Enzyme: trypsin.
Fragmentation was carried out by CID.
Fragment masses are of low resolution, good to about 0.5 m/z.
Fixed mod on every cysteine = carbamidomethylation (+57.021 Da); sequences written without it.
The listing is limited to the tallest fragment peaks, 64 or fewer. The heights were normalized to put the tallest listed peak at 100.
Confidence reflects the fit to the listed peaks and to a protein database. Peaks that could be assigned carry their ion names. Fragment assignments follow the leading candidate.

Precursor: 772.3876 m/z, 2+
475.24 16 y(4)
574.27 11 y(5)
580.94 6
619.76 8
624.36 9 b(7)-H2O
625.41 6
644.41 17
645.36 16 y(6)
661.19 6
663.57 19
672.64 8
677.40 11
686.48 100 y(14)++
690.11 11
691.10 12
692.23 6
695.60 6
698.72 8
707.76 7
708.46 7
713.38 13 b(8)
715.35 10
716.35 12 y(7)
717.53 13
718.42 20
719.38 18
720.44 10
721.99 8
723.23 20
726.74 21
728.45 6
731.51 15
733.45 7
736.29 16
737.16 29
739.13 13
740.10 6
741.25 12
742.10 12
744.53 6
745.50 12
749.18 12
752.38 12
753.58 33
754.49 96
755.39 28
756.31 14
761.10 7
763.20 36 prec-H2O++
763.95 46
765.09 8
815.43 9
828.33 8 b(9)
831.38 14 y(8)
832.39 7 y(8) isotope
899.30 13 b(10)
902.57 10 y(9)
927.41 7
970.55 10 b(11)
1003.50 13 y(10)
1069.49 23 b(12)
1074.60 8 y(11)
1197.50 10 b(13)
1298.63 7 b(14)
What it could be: {"ATPEAATADAAVQTAR": "very high, 99%"}
Modifications: none | Precursor mass error: -2.0 ppm | Matched intensity: 34% | Measured neutral mass: 1542.761 Da